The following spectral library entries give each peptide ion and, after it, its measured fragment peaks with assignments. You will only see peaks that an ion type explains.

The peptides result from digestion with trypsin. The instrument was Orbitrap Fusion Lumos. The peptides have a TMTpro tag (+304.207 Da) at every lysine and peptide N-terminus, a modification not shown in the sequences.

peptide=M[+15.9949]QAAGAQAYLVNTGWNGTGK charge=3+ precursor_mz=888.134
136.075 339 imm Y
159.091 176 imm W
200.103 111 internal QA
216.098 214 internal NT
257.124 174 internal GAQ
305.214 137 cleaved tag
328.160 141 internal QAAG
451.319 447 y1
452.248 149 b1
508.339 999 y2
580.308 289 b2
609.390 595 y3
648.397 130 y4-H2O
651.343 500 b3
658.383 127 b4-CH4SO
666.409 883 y4
722.383 615 b4
763.429 194 y5-NH3
779.403 311 b5
780.459 794 y5
786.438 129 b6-CH4SO
850.439 576 b6
914.501 255 b7-CH4SO
966.532 317 y6
978.498 301 b7
985.535 328 b8-CH4SO
1023.550 539 y7
1049.534 740 b8
1124.601 215 y8
1148.596 179 b9-CH4SO
1212.598 564 b9
1220.622 104 y9-H2O
1221.616 177 y9-NH3
1238.642 360 y9
1261.684 154 b10-CH4SO
1325.682 301 b10
1337.706 145 y10
1424.742 176 b11
Match probability: 0.99

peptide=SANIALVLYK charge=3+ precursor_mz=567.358
136.075 42 imm Y
185.164 53 internal LV-CO
213.159 31 internal LV
305.214 41 cleaved tag
392.246 47 b1
451.318 561 y1
463.282 75 b2
549.328 27 a3
577.325 999 b3
614.382 827 y2
662.410 53 a4
690.409 400 b4
727.465 356 y3
733.451 30 a5
744.420 17 b5-NH3
761.445 957 b5
826.533 90 y4
874.529 415 b6
939.617 28 y5
973.599 55 b7
Match probability: 0.99

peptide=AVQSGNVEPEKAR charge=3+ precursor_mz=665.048
246.155 89 y2
259.103 102 internal SGN
305.214 158 cleaved tag
339.732 167 y3^2+
348.256 179 a1
376.251 761 b1
444.268 114 y5-NH3^2+
452.780 821 y5^2+
475.319 653 b2
603.378 518 b3
659.043 79 parent-H2O^3+
659.375 165 parent-NH3^3+
690.409 163 b4
747.425 265 b5
751.403 81 y11-NH3^2+
759.911 117 y11^2+
809.445 207 y12^2+
809.950 288 y12^2+ 13C
861.473 466 b6
887.527 301 y5-NH3
904.553 999 y5
1033.596 364 y6
1089.584 316 b8
1132.667 114 y7
1246.709 78 y8
1303.726 258 y9
1373.739 80 y10-NH3
1390.761 320 y10
1391.767 350 y10 13C
1501.796 93 y11-NH3
1502.804 102 y11-NH3 13C
1518.821 233 y11
1519.828 246 y11 13C
Match probability: 0.99

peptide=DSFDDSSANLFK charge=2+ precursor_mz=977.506
420.239 595 b1
451.318 848 y1
598.387 779 y2
711.471 473 y3
769.369 771 b4
884.396 999 b5
1243.529 774 b9
1356.615 628 b10
Match probability: 0.99

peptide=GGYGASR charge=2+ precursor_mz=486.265
158.093 259 y1-NH3
175.119 919 y1
245.124 412 y2-NH3
316.164 157 y3-NH3
333.188 163 y3
362.237 163 b1
373.181 172 y4-NH3
390.207 207 y4
419.259 379 b2
477.260 440 parent-H2O^2+
554.327 187 a3
582.321 196 b3
593.266 174 y6-NH3
639.342 999 b4
682.387 250 a5
710.380 743 b5
Match probability: 0.99